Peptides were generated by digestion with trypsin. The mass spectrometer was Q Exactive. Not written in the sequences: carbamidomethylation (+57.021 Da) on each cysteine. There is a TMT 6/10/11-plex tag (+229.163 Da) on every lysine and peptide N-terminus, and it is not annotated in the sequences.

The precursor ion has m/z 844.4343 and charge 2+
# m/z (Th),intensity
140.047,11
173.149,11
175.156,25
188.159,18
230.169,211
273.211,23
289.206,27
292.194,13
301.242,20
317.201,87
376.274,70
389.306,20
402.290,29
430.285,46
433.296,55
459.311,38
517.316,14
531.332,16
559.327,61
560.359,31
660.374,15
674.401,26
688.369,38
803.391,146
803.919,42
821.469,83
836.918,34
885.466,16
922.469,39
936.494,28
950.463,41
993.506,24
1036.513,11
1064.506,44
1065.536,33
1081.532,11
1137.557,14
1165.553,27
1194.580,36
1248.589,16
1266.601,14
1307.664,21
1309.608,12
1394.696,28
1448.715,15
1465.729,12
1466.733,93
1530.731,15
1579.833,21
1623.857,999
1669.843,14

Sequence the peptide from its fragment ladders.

Precursor m/z = 844.4343, charge = 2+, neutral mass = 1686.854 Da.

b series, read from the N-terminus, beginning at a proton (1.007):
b1 317.201: +316.194 = S with the terminal +229.16
b2 430.285: +113.084 = L/I
b3 559.327: +129.042 = E
b4 688.369: +129.042 = E
b5 803.391: +115.022 = D
b6 950.463: +147.072 = F
b7 1064.506: +114.043 = N
b8 1165.553: +101.047 = T
Remainder from the last b ion to MH+ minus water: 504.30 = maybe K(+229.16) + M(+15.99); order not shown

Reading, N- to C-terminus: SLEEDFNT<gap 504.30> (unresolved stretches are given as masses). L = Leu or Ile.

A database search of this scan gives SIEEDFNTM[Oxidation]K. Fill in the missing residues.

M[Oxidation]K[TMT6plex] weighs 504.293, for the gap of 504.30.
The whole peptide comes to 1686.854 Da, against 1686.854 measured.

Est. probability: 99%
Fragment assignments:
230.169: whole tag
803.391: b5
317.201: b1
821.469: y5-64
376.274: y1
559.327: b3
430.285: b2
1064.506: b7
950.463: b6
922.469: a6
688.369: b4
459.311: y2-64
1194.580: y8-64
1065.536: y7-64
560.359: y3-64
402.290: a2
936.494: y6-64
1165.553: b8
289.206: a1
674.401: y4-64
1307.664: y9-64
531.332: a3
1248.589: b9-64
885.466: y5
660.374: a4
1137.557: a8
1036.513: a7